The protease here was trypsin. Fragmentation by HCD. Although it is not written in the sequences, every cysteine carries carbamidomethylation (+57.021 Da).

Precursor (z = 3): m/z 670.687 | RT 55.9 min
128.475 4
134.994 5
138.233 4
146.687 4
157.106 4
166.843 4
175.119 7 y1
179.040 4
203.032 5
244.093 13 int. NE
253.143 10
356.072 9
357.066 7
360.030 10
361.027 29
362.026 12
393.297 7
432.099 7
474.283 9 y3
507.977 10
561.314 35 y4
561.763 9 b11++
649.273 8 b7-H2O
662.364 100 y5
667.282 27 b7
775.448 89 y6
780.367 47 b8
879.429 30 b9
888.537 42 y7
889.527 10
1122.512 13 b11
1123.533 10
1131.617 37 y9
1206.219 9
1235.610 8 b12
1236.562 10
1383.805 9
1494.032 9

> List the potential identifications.
- GHTQGGELVNELLTSWLR (very high, 99%)

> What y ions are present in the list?
y1, y3, y4, y5, y6, y7 and y9.

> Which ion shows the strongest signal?
You are looking at y5 at m/z 662.364, which corresponds to the last 5 residues (TSWLR), charge 1+.

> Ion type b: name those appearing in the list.
b7, b8, b9, b11 and b12.

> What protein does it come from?
Zinc finger protein 558 (ZNF558, Q96NG5), residues 23 to 40.